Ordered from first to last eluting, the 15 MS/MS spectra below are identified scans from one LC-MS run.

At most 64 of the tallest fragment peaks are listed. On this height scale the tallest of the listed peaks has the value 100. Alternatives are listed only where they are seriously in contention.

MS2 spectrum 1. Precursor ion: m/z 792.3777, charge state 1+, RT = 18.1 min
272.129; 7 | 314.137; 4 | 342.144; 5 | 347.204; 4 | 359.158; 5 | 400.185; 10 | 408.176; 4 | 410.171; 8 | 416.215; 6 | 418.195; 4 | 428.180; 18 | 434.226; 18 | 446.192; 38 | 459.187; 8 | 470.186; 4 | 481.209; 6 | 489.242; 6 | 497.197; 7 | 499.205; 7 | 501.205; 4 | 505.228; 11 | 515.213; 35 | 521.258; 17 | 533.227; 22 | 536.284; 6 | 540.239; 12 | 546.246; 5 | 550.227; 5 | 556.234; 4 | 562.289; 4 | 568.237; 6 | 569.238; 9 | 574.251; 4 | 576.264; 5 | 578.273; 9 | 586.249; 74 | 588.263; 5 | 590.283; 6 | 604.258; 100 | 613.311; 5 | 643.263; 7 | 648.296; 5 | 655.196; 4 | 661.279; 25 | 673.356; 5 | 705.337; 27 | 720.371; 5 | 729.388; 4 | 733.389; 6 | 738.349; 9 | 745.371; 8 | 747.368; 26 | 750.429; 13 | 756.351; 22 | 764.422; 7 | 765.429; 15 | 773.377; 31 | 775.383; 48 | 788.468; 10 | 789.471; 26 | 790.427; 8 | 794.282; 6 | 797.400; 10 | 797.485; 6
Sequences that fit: {"SPSSSSAGL": "firm"}
Mods: none
Precursor neutral mass: 791.370 Da
Annotated peaks:
mz,ion
347.204,y4
434.226,y5
521.258,y6
705.337,y8
272.129,b3
359.158,b4
446.192,b5
533.227,b6
604.258,b7
661.279,b8
416.215,y5-H2O
590.283,y7-H2O
428.180,b5-H2O
515.213,b6-H2O
586.249,b7-H2O
643.263,b8-H2O
418.195,a5
505.228,a6
576.264,a7

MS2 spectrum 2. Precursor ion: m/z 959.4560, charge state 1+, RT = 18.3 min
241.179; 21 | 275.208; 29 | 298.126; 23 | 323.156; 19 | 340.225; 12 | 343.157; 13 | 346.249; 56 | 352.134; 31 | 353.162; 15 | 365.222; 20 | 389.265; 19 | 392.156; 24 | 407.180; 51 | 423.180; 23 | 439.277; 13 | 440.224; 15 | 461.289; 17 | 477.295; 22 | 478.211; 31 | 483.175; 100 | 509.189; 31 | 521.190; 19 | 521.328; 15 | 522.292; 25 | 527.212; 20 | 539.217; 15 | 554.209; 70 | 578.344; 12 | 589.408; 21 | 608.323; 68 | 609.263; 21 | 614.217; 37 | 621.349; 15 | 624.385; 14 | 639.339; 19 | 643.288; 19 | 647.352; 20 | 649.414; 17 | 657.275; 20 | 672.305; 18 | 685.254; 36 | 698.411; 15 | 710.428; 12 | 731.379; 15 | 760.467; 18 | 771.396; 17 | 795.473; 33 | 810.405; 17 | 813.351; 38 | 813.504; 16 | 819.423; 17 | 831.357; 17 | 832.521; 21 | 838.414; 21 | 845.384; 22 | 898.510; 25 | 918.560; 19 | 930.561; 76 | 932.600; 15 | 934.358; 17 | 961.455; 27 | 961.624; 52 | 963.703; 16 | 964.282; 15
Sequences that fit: {"MGYMMAKK": "firm"}
Mods: none
Precursor neutral mass: 958.449 Da
Annotated peaks:
mz,ion
275.208,y2
346.249,y3
477.295,y4
608.323,y5
771.396,y6
352.134,b3
483.175,b4
614.217,b5
685.254,b6
813.351,b7

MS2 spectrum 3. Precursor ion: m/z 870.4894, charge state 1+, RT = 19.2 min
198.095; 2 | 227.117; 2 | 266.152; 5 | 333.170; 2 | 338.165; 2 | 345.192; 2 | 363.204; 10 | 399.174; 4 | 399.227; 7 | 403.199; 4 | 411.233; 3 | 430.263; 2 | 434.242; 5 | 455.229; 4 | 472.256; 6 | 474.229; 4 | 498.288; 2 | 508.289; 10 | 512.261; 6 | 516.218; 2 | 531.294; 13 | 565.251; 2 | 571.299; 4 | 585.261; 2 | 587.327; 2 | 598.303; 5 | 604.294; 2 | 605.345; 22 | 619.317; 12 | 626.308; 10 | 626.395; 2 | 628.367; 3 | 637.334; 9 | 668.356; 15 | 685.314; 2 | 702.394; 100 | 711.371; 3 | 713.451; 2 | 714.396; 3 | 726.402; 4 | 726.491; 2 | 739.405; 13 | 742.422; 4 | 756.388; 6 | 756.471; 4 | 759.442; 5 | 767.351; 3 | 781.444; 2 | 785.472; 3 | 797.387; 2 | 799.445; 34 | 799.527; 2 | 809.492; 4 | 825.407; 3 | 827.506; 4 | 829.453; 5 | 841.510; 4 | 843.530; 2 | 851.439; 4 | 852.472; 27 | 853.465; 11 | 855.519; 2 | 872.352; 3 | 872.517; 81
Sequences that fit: {"APPPPAHAL": "firm"}
Mods: none
Precursor neutral mass: 869.482 Da
Annotated peaks:
mz,ion
411.233,y4
508.289,y5
605.345,y6
702.394,y7
799.445,y8
266.152,b3
363.204,b4
531.294,b6
668.356,b7
739.405,b8
345.192,b4-H2O
852.472,precursor-H2O
853.465,precursor-NH3
571.299,PPPAHA internal

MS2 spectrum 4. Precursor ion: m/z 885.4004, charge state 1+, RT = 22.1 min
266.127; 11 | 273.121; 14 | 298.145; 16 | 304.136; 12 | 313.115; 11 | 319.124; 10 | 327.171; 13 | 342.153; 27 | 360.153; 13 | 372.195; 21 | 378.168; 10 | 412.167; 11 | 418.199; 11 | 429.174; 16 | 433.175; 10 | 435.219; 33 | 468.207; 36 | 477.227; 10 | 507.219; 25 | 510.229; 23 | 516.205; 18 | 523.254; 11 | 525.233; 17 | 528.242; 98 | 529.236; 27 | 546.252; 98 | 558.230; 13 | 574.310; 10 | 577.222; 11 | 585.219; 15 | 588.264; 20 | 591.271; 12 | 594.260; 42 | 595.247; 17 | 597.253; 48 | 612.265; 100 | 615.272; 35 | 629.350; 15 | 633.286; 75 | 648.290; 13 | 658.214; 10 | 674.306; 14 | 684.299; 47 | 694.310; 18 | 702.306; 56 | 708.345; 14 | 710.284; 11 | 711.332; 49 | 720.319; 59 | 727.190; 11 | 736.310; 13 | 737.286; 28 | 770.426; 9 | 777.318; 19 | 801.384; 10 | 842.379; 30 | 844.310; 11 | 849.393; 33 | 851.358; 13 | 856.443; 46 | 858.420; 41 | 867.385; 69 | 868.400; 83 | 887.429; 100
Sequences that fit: {"SSVSGQSSF": "firm"}
Mods: none
Precursor neutral mass: 884.393 Da
Annotated peaks:
mz,ion
468.207,y4
525.233,y5
612.265,y6
711.332,y7
418.199,b5
546.252,b6
633.286,b7
720.319,b8
507.219,y5-H2O
594.260,y6-H2O
694.310,y7-NH3
528.242,b6-H2O
615.272,b7-H2O
702.306,b8-H2O
867.385,precursor-H2O
273.121,SGQ internal
360.153,SGQS internal
372.195,VSGQ internal
529.236,b6-H2O 13C

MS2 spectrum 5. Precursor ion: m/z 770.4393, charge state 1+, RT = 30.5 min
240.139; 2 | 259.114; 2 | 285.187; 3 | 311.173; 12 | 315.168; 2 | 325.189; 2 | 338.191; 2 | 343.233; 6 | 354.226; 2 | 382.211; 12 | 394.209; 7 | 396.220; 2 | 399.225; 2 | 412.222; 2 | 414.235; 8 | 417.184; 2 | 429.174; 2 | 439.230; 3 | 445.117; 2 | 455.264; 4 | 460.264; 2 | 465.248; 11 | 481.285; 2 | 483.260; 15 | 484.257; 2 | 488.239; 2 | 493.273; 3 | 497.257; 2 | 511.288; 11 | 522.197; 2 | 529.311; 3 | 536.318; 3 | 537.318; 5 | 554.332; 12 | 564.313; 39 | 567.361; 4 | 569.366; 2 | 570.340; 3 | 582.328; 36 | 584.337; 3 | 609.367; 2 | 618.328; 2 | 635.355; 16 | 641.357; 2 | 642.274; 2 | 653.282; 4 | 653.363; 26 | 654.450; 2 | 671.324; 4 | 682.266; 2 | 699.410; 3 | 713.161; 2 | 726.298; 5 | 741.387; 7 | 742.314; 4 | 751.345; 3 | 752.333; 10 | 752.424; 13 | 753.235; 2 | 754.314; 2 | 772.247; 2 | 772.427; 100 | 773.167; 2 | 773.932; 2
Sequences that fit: {"APAAATVAV": "firm"}
Mods: none
Precursor neutral mass: 769.432 Da
Annotated peaks:
mz,ion
699.410,y8
240.139,b3
311.173,b4
382.211,b5
483.260,b6
582.328,b7
653.363,b8
584.337,y7-H2O
465.248,b6-H2O
564.313,b7-H2O
635.355,b8-H2O
455.264,a6
554.332,a7
752.424,precursor-H2O
315.168,AAAT internal
412.222,PAAAT internal
511.288,PAAATV internal
484.257,b6 13C

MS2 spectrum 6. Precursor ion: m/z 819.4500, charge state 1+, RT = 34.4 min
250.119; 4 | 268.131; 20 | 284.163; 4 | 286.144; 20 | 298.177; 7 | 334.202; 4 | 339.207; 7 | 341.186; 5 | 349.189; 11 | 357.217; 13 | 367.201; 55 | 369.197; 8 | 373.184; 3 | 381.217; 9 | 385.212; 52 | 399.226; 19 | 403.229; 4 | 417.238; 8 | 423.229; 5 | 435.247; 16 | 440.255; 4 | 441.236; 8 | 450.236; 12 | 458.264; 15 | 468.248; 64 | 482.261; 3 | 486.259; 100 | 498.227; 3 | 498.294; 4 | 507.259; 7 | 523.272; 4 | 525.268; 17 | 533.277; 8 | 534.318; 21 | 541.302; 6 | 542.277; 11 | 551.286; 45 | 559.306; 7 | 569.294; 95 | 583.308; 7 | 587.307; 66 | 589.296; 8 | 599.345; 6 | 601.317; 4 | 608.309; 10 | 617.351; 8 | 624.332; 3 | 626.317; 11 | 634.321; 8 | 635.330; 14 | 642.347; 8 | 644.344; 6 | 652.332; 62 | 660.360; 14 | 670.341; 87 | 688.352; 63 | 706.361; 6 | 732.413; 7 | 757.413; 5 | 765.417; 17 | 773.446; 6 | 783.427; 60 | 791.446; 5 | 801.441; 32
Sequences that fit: {"SPTVTTTL": "firm"}
Mods: none
Precursor neutral mass: 818.443 Da
Annotated peaks:
mz,ion
334.202,y3
435.247,y4
534.318,y5
732.413,y7
286.144,b3
385.212,b4
486.259,b5
587.307,b6
688.352,b7
417.238,y4-H2O
617.351,y6-H2O
367.201,b4-H2O
468.248,b5-H2O
569.294,b6-H2O
670.341,b7-H2O
357.217,a4
458.264,a5
559.306,a6
660.360,a7
801.441,precursor-H2O
298.177,PTV internal
399.226,PTVT internal
601.317,PTVTTT internal

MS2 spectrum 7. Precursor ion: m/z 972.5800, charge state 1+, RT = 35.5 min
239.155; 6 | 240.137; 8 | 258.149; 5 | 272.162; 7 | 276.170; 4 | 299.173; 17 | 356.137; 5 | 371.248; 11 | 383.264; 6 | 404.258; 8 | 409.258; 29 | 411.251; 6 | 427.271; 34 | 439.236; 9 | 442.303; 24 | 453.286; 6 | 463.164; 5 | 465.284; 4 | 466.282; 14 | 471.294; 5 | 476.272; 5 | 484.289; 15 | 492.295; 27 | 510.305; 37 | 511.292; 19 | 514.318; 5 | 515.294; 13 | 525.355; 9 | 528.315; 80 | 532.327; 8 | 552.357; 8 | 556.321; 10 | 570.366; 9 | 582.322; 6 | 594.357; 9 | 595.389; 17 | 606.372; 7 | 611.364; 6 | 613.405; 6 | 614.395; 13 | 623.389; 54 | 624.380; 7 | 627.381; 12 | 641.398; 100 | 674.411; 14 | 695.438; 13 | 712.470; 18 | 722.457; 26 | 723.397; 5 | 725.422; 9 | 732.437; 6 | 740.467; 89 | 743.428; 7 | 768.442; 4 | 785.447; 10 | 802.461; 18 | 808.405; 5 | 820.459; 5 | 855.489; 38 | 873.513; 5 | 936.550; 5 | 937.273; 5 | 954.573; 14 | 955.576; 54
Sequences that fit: {"GLQKTLVDV": "firm"}
Mods: none
Precursor neutral mass: 971.573 Da
Annotated peaks:
mz,ion
674.411,y6
802.461,y7
299.173,b3
427.271,b4
528.315,b5
641.398,b6
740.467,b7
855.489,b8
785.447,y7-NH3
409.258,b4-H2O
510.305,b5-H2O
511.292,b5-NH3
623.389,b6-H2O
624.380,b6-NH3
722.457,b7-H2O
613.405,a6
712.470,a7
954.573,precursor-H2O
442.303,KTLV internal
471.294,LQKT internal

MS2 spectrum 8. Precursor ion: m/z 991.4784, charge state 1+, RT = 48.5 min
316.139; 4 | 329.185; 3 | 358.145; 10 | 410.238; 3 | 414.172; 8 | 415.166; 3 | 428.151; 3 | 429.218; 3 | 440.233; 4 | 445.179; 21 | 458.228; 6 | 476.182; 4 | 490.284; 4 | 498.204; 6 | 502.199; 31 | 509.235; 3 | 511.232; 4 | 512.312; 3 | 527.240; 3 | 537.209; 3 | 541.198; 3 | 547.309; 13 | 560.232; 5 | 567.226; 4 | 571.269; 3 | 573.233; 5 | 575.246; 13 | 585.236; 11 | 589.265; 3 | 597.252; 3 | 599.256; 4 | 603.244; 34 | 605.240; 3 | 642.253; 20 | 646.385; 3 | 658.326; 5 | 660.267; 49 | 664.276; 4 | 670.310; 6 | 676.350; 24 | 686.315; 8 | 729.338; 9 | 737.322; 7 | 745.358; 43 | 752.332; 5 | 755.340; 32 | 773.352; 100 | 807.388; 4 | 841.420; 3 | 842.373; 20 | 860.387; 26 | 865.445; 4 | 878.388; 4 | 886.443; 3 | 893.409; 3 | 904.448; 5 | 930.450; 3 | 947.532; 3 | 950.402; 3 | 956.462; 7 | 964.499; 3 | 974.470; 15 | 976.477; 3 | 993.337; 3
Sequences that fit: {"SPMEGTGISL": "firm"}
Mods: none
Precursor neutral mass: 990.471 Da
Annotated peaks:
mz,ion
490.284,y5
547.309,y6
676.350,y7
807.388,y8
904.448,y9
316.139,b3
445.179,b4
502.199,b5
603.244,b6
660.267,b7
773.352,b8
860.387,b9
886.443,y9-H2O
585.236,b6-H2O
642.253,b7-H2O
755.340,b8-H2O
842.373,b9-H2O
575.246,a6
745.358,a8
974.470,precursor-NH3
329.185,GTGI internal
358.145,PME internal
415.166,PMEG internal
573.233,PMEGTG internal

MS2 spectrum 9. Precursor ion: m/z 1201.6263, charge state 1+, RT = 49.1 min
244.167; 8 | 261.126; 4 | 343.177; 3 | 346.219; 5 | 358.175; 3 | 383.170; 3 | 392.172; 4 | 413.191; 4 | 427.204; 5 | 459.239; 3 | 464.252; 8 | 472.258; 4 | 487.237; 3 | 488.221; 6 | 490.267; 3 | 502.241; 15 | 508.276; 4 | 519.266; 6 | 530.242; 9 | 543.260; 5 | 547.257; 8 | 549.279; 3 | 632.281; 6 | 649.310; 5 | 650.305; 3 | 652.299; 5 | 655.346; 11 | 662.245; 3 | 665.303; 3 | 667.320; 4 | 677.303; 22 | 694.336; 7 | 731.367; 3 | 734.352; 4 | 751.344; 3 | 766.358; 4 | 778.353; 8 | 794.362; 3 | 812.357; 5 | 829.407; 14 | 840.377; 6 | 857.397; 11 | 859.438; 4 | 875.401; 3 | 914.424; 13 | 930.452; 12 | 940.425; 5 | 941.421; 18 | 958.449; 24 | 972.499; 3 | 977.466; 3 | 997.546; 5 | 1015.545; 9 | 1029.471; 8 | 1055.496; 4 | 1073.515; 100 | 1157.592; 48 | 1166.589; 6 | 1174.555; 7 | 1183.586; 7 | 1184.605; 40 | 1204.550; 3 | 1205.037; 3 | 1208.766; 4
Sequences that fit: {"GERGFFYTPK": "good"}
Mods: none
Precursor neutral mass: 1200.619 Da
Annotated peaks:
mz,ion
244.167,y2
508.276,y4
655.346,y5
859.438,y7
1015.545,y8
343.177,b3
547.257,b5
694.336,b6
857.397,b7
958.449,b8
1055.496,b9
490.267,y4-H2O
997.546,y8-H2O
530.242,b5-NH3
677.303,b6-NH3
840.377,b7-NH3
940.425,b8-H2O
941.421,b8-NH3
519.266,a5
829.407,a7
930.452,a8
1183.586,precursor-H2O
1184.605,precursor-NH3

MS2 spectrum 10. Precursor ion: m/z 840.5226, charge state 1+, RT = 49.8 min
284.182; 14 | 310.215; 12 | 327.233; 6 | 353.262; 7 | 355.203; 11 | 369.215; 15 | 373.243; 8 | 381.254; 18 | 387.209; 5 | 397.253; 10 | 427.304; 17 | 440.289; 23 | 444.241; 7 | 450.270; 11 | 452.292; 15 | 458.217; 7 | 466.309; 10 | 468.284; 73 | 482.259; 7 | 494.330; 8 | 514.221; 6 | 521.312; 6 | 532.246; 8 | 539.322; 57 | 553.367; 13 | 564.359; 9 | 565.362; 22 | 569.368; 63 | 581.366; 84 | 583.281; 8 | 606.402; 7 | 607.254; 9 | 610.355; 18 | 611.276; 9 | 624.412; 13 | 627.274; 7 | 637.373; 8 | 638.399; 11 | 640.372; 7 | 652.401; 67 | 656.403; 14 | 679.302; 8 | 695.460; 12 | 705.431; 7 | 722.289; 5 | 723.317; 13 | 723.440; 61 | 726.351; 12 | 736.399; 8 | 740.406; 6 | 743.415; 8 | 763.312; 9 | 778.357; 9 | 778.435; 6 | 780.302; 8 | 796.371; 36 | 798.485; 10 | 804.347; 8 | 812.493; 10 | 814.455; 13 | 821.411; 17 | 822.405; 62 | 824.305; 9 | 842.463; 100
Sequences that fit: {"IASPVIAAV": "firm"}
Mods: none
Precursor neutral mass: 839.515 Da
Annotated peaks:
mz,ion
373.243,y4
569.368,y6
656.403,y7
369.215,b4
468.284,b5
581.366,b6
652.401,b7
723.440,b8
638.399,y7-H2O
450.270,b5-H2O
705.431,b8-H2O
440.289,a5
553.367,a6
624.412,a7
310.215,PVI internal
355.203,ASPV internal
381.254,PVIA internal
452.292,PVIAA internal

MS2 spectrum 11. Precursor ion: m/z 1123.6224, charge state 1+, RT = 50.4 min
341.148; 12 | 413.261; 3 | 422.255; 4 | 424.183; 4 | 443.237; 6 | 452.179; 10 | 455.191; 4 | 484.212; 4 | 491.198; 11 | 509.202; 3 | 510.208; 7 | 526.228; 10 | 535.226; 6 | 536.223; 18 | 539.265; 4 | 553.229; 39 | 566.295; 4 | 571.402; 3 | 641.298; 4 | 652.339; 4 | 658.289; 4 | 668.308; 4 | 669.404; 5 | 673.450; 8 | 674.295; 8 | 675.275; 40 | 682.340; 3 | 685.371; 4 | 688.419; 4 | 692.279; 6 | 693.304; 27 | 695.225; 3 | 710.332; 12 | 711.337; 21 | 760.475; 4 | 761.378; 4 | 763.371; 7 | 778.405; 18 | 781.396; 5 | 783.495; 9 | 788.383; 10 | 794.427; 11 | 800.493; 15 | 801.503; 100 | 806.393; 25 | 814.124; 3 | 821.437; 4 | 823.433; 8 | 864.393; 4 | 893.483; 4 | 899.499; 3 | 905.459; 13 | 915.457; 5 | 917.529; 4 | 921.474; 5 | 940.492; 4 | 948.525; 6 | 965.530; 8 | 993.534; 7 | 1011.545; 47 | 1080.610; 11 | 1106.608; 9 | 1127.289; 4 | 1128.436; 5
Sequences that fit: {"[Gln->pyro-Glu]-QPDQTRIVAL": "good"}
Mods: cyclisation to pyroglutamate on the N-terminus
Precursor neutral mass: 1122.615 Da
Annotated peaks:
mz,ion
571.402,y5
800.493,y7
452.179,b4
553.229,b5
921.474,b8
783.495,y7-NH3
535.226,b5-H2O
692.279,b6-NH3
424.183,a4
893.483,a8
1106.608,precursor-NH3

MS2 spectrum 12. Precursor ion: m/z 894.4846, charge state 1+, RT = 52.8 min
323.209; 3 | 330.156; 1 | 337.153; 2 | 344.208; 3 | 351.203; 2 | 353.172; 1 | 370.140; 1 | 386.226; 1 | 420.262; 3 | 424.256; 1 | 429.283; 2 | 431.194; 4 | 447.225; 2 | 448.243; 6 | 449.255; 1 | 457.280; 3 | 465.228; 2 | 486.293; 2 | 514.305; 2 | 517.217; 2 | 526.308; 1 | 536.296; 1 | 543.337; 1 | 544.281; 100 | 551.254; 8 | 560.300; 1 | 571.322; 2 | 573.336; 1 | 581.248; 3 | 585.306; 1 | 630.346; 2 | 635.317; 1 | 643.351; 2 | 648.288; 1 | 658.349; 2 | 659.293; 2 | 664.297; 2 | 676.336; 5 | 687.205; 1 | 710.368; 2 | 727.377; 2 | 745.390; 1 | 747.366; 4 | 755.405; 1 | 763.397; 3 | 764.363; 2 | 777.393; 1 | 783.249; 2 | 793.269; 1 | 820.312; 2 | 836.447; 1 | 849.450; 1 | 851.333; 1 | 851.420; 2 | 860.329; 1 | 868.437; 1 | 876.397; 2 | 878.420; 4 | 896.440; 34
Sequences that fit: {"GPPVPPMSL": "firm"}
Mods: none
Precursor neutral mass: 893.477 Da
Annotated peaks:
mz,ion
447.225,y4
544.281,y5
643.351,y6
351.203,b4
448.243,b5
676.336,b7
763.397,b8
658.349,b7-H2O
745.390,b8-H2O
323.209,a4
420.262,a5

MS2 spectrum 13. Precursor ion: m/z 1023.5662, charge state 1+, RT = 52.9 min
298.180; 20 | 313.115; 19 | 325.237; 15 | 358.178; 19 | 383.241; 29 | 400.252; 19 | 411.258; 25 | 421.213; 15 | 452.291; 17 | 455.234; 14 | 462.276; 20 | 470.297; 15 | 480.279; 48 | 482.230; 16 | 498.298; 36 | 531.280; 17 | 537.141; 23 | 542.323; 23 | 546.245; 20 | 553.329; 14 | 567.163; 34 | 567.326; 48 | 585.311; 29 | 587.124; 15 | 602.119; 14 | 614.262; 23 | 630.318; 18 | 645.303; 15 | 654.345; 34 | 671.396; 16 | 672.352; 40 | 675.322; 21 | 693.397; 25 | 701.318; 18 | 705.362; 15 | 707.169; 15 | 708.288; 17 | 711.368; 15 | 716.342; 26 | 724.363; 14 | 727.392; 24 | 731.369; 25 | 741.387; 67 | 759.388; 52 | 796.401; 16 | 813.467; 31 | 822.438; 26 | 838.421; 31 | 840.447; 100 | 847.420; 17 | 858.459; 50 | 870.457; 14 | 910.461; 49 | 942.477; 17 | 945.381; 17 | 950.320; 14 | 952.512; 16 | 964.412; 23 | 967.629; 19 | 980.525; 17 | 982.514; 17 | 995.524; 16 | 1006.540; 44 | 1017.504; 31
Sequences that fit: {"LPLSSSSSVF": "good"}
Mods: none
Precursor neutral mass: 1022.559 Da
Annotated peaks:
mz,ion
910.461,y9
411.258,b4
498.298,b5
585.311,b6
672.352,b7
759.388,b8
858.459,b9
421.213,y4-H2O
480.279,b5-H2O
567.326,b6-H2O
654.345,b7-H2O
741.387,b8-H2O
840.447,b9-H2O
470.297,a5
1006.540,precursor-NH3
298.180,PLS internal

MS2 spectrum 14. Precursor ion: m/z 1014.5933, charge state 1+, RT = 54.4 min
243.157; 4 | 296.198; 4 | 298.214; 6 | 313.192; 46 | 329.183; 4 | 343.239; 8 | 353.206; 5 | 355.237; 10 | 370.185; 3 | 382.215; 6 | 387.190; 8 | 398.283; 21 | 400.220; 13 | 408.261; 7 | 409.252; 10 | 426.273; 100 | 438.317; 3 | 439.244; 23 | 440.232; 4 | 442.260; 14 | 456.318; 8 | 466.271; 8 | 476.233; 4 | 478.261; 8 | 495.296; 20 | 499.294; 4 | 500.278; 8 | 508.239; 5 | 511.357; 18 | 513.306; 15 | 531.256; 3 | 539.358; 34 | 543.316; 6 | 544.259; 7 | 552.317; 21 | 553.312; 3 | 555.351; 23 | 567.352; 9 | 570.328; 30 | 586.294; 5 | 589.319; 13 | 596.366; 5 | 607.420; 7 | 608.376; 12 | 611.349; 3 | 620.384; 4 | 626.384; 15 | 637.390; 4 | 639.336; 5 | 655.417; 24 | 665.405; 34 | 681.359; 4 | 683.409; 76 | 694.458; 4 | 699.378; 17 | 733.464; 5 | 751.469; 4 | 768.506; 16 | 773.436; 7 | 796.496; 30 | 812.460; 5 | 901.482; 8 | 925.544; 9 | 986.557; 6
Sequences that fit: {"IQALISGIEA": "firm"}
Mods: none
Precursor neutral mass: 1013.586 Da
Annotated peaks:
mz,ion
476.233,y5
589.319,y6
773.436,y8
901.482,y9
313.192,b3
426.273,b4
539.358,b5
626.384,b6
683.409,b7
796.496,b8
925.544,b9
608.376,b6-H2O
665.405,b7-H2O
398.283,a4
511.357,a5
655.417,a7
768.506,a8
298.214,ALI internal
387.190,SGIE internal

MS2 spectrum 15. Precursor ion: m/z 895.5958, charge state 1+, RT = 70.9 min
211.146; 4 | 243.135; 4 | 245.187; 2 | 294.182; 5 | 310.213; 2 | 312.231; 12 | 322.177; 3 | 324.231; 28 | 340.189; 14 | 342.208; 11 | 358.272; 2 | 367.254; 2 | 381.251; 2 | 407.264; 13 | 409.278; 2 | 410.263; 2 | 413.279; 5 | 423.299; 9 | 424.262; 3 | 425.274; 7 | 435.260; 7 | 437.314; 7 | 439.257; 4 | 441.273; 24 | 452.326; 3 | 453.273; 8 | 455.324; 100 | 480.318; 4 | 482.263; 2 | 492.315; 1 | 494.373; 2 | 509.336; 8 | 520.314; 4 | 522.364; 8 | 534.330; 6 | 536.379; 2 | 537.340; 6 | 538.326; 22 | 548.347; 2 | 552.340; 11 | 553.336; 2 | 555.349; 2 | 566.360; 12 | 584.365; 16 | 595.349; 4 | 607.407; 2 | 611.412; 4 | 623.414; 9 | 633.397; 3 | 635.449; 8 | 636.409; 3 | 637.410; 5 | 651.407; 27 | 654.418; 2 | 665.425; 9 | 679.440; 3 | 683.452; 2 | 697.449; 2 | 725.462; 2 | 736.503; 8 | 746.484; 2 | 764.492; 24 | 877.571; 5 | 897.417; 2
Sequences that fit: {"VVIEPLLI": "firm"}
Mods: none
Precursor neutral mass: 894.589 Da
Annotated peaks:
mz,ion
245.187,y2
358.272,y3
455.324,y4
584.365,y5
697.449,y6
312.231,b3
441.273,b4
538.326,b5
651.407,b6
764.492,b7
437.314,y4-H2O
566.360,y5-H2O
679.440,y6-H2O
520.314,b5-H2O
633.397,b6-H2O
746.484,b7-H2O
413.279,a4
623.414,a6
736.503,a7
877.571,precursor-H2O
211.146,PL internal
243.135,IE internal
322.177,IEP-H2O internal
324.231,PLL internal
340.189,IEP internal
342.208,VIE internal
439.257,VIEP internal
453.273,IEPL internal

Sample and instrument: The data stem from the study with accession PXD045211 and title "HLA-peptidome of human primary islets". Derived from Homo sapiens. Conditions of this sample: material: pancreatic islets; clinical group: non-diabetic donor; treatment: none (untreated); extract: HLA class I-bound peptides (W6/32 immunoprecipitation). Enzyme field: none; sample not digested. MS instrument: timsTOF SCP.